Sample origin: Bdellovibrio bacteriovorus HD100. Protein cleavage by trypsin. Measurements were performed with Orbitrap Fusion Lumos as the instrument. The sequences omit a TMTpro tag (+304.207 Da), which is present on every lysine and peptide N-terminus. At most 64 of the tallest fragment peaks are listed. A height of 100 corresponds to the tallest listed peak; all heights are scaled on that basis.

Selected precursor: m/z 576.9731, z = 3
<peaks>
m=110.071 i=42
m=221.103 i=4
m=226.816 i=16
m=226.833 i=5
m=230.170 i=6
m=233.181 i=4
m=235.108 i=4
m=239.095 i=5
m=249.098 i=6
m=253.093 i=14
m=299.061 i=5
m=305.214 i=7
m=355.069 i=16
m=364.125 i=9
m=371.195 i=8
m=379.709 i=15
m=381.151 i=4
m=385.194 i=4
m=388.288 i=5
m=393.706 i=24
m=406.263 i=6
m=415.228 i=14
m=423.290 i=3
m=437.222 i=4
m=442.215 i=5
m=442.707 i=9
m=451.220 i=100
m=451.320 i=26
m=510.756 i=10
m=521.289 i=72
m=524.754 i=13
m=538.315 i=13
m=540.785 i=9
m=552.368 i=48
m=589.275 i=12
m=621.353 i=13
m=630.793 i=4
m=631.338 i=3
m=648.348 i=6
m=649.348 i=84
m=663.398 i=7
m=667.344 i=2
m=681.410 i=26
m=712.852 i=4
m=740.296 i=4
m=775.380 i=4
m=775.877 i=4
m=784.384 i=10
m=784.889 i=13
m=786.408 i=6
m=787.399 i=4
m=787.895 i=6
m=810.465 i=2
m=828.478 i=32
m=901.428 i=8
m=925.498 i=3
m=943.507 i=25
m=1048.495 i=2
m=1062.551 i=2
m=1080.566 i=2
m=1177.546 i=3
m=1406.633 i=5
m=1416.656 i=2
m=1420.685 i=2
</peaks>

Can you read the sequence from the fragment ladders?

The precursor at m/z 576.9731, charge 3+, has a neutral mass of 1727.897 Da.

y ions read from the C-terminal end; the starting point is water plus a proton (19.018):
y1 451.320: +432.302 = K(+304.21)
y2 552.368: +101.048 = T
y3 681.410: +129.042 = E
y4 828.478: +147.068 = F
y5 943.507: +115.029 = D
y6 1080.566: +137.059 = H
How far from the last y ion to MH+? 648.34 = a gap, not read here

The b-ion series, read from the N-terminus, with a start of 1.007 (one proton):
b1 406.263: +405.256 = T with the terminal +304.21
b2 521.289: +115.026 = D
b3 649.348: +128.059 = Q
b4 786.408: +137.060 = H
b5 901.428: +115.020 = D
b6 1048.495: +147.067 = F
b7 1177.546: +129.051 = E
From the last b ion to the whole peptide (MH+, less water): 533.35 = a gap that fits K(+304.21) + T (order open)

The peptide TDQHDFETK is the match, with a theoretical mass of 1727.898 Da.

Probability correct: 0.99
Labelled peaks: 451.220 b5^2+, 649.348 b3, 521.289 b2, 552.368 y2, 110.071 imm H, 828.478 y4, 451.320 y1, 681.410 y3, 943.507 y5, 393.706 b4^2+, 253.093 int(HD), 621.353 a3, 524.754 b6^2+, 589.275 b7^2+, 540.785 y6^2+, 442.707 b5-17^2+, 901.428 b5, 663.398 y3-18, 305.214 whole tag, 786.408 b4, 406.263 b1, 442.215 b5-18^2+, 385.194 b4-17^2+, 381.151 int(DQH), 630.793 b8-18^2+, 1177.546 b7, 925.498 y5-18, 631.338 b3-18, 1048.495 b6, 810.465 y4-18, 1062.551 y6-18, 1080.566 y6